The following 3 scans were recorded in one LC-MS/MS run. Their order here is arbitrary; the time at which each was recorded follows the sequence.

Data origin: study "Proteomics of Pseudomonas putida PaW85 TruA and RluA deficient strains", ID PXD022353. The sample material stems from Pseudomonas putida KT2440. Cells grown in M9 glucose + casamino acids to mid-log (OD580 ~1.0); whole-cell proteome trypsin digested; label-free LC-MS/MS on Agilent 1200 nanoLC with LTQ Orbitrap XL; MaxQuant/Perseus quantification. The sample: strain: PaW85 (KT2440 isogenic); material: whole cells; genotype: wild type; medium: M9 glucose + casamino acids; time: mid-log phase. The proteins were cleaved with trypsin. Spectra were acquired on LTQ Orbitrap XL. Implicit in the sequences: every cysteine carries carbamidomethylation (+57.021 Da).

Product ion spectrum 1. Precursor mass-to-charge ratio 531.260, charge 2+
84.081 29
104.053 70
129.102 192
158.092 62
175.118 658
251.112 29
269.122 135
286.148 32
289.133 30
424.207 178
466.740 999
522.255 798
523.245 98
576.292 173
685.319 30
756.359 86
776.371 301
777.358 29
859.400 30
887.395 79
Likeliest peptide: ERAEAQAMR
Match confidence: 99%
Other candidates: -
Marked peaks: 466.740 = y8++; 522.255 = prec-H2O++; 175.118 = y1; 776.371 = y7; 576.292 = y5; 269.122 = b2-NH3; 756.359 = b7; 887.395 = b8; 104.053 = imm M; 158.092 = y1-NH3; 286.148 = b2; 859.400 = a8; 685.319 = b6; 289.133 = y2-NH3
Recorded at 29.6 min

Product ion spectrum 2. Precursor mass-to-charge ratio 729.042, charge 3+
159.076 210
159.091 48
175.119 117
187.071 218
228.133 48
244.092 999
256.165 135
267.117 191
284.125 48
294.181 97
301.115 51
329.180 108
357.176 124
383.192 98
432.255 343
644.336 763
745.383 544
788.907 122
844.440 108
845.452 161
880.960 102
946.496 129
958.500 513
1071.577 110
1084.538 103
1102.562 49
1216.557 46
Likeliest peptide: DAGLPEGVFEVLNVTPDGVTR
Match confidence: 99%
Other candidates: -
Marked peaks: 244.092 = b3; 644.336 = y6; 745.383 = y7; 958.500 = y9; 432.255 = y4; 187.071 = b2; 159.076 = a2; 357.176 = b4; 175.119 = y1; 1071.577 = y10; 329.180 = a4; 383.192 = PEGV internal; 284.125 = PEG internal; 228.133 = LN internal
Recorded at 234.2 min

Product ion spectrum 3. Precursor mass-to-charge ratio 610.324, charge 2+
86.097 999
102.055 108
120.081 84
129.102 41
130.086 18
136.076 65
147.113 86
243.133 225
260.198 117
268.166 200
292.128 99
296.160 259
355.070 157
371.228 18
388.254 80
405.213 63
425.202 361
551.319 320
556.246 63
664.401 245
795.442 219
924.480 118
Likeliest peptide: [Gln->pyro-Glu]-QAIEMLYQLK
Match confidence: 99%
Other candidates: -
Marked peaks: 86.097 = imm L/I; 425.202 = b4; 551.319 = y4; 296.160 = b3; 664.401 = y5; 243.133 = IE internal; 795.442 = y6; 268.166 = a3; 924.480 = y7; 260.198 = y2; 102.055 = imm E; 292.128 = YQ internal; 147.113 = y1; 388.254 = y3; 136.076 = imm Y; 405.213 = LYQ internal; 556.246 = b5; 129.102 = y1-H2O; 130.086 = y1-NH3; 371.228 = y3-NH3
Recorded at 221.0 min